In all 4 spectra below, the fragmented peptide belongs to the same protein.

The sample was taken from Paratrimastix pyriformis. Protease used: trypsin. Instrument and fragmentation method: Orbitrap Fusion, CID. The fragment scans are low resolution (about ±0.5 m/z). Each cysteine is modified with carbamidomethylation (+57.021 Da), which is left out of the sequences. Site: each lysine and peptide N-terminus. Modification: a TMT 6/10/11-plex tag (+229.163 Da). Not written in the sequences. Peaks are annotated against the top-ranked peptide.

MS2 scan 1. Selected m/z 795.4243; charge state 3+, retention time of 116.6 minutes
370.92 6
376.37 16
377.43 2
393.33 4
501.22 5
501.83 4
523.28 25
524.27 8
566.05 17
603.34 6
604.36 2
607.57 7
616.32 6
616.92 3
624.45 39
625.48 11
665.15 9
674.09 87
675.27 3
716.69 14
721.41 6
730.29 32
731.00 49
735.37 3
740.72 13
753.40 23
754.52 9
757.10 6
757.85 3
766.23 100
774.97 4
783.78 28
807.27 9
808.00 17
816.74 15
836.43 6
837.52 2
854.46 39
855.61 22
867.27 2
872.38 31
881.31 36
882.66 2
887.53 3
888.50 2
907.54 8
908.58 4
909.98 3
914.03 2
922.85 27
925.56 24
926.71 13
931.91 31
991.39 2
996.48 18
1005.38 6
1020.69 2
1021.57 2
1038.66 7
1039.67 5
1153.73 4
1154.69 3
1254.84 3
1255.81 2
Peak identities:
- b11²⁺, 766.23
- b9²⁺, 674.09
- y5, 854.46
- y3, 624.45
- b13²⁺, 881.31
- b10²⁺, 730.29
- b14²⁺, 931.91
- b14-H2O²⁺ or b14-NH3²⁺, 922.85
- y2, 523.28
- y6, 925.56
- y4, 753.40
- y5 13C, 855.61
- b7²⁺, 566.05
- y1, 376.37
- b12²⁺, 816.74
- y6 13C, 926.71
- y3 13C, 625.48
- y4 13C, 754.52
- b9-H2O²⁺ or y15³⁺, 665.15
- y2 13C, 524.27
- y6-H2O, 907.54
- y7, 1038.66
- b4²⁺, 370.92
- b3, 603.34
- y5-H2O, 836.43
- b8²⁺, 616.32
- y7 13C, 1039.67
- y8, 1153.73
- b1, 393.33
- y4-H2O, 735.37
- b5, 887.53
- y9, 1254.84
- y8 13C, 1154.69
- y7-H2O, 1020.69
- y9 13C, 1255.81
- b5 13C, 888.50
- b3 13C, 604.36
Candidate: YPLHFNETDLATETFK
Certainty: very strong
Next best: -

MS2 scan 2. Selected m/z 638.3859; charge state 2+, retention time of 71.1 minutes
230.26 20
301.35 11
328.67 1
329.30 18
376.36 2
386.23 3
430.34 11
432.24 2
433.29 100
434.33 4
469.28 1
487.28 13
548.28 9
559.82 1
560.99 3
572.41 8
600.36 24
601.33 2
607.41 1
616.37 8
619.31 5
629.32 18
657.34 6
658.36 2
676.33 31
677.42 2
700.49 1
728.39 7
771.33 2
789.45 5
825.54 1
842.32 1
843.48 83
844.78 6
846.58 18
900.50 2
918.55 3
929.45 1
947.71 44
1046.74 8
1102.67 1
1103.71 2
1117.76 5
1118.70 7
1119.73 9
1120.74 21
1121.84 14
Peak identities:
- y2, 433.29
- b7, 843.48
- y8, 947.71
- y5, 676.33
- b4, 600.36
- b1, 329.30
- parent-H2O²⁺, 629.32
- y7, 846.58
- b3, 487.28
- b2, 430.34
- a1 or y4-H2O²⁺, 301.35
- y3, 548.28
- a4, 572.41
- b6, 728.39
- b5, 657.34
- y4, 619.31
- y6, 789.45
- y2 13C, 434.33
- y6-H2O²⁺, 386.23
- y1, 376.36
- b8, 900.50
- y5 13C, 677.42
- y8-H2O, 929.45
- b3-H2O, 469.28
Candidate: VTGIGADGK
Certainty: very strong
Next best: -

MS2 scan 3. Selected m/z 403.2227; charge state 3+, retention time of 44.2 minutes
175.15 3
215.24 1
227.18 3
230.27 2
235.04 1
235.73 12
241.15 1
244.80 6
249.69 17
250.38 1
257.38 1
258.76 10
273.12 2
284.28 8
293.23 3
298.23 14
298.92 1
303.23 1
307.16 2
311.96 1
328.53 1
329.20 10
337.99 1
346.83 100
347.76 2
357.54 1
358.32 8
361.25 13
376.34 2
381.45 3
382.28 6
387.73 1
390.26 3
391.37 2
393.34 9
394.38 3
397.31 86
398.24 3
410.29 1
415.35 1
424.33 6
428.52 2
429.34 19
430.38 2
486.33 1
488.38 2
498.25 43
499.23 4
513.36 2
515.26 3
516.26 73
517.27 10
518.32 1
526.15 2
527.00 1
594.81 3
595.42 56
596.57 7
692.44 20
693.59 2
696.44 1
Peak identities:
- y5²⁺, 346.83
- parent-H2O³⁺, 397.31
- b3, 516.26
- y4, 595.42
- y3, 498.25
- y5, 692.44
- b2, 429.34
- y3²⁺, 249.69
- y4²⁺ or b4-H2O²⁺, 298.23
- y2, 361.25
- b3²⁺, 258.76
- y7³⁺, 284.28
- b1, 358.32
- y4 13C, 596.57
- b6²⁺, 424.33
- y3 13C, 499.23
- y6²⁺, 390.26
- y1, 175.15
- y5 13C, 693.59
- a3, 488.38
- b2 13C, 430.38
Candidate: QASPPHWR
Certainty: very strong
Next best: -

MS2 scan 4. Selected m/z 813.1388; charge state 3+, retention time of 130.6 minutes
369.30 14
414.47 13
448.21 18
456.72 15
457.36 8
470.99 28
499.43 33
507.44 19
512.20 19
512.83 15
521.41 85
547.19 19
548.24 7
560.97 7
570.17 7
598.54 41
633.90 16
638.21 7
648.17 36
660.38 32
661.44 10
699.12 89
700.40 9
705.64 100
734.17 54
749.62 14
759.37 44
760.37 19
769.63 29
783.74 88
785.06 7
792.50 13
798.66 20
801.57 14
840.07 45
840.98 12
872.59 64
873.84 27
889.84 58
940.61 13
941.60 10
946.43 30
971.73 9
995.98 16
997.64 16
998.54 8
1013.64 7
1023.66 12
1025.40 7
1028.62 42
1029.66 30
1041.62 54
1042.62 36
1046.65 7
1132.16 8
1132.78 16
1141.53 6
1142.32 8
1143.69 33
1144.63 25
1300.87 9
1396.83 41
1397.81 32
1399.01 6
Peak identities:
- b12²⁺, 705.64
- y14²⁺, 699.12
- b14²⁺, 783.74
- b8²⁺, 521.41
- y8, 872.59
- b16²⁺, 889.84
- b8, 1041.62
- b13²⁺, 734.17
- b15²⁺, 840.07
- y7, 759.37
- y10, 1028.62
- b10²⁺, 598.54
- y14, 1396.83
- b8 13C, 1042.62
- b11²⁺, 648.17
- y11, 1143.69
- y14 13C, 1397.81
- y6, 660.38
- y10 13C, 1029.66
- b17²⁺, 946.43
- b7²⁺, 470.99
- y11 13C, 1144.63
- y5, 547.19
- y7 13C, 760.37
- y4, 448.21
- b18²⁺, 995.98
- y15²⁺, 749.62
- b7, 940.61
- b6²⁺, 414.47
- b8-H2O, 1023.66
- y6 13C, 661.44
- b7 13C, 941.60
- y9, 971.73
- b21²⁺, 1132.16
- a2, 457.36
- y5 13C, 548.24
- b9²⁺, 570.17
- a8, 1013.64
Candidate: RVTSGPLTPGVDGVIVLVTGDR
Certainty: very strong
Next best: -

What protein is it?
RING-type domain-containing protein (PAPYR_6404, A0ABQ8UFE7).

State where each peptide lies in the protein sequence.
YPLHFNETDLATETFK (114-129), RVTSGPLTPGVDGVIVLVTGDR (130-151), QASPPHWR (483-490), VTGIGADGK (611-619).

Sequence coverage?
The protein has 848 residues and they cover 55 of them (6%).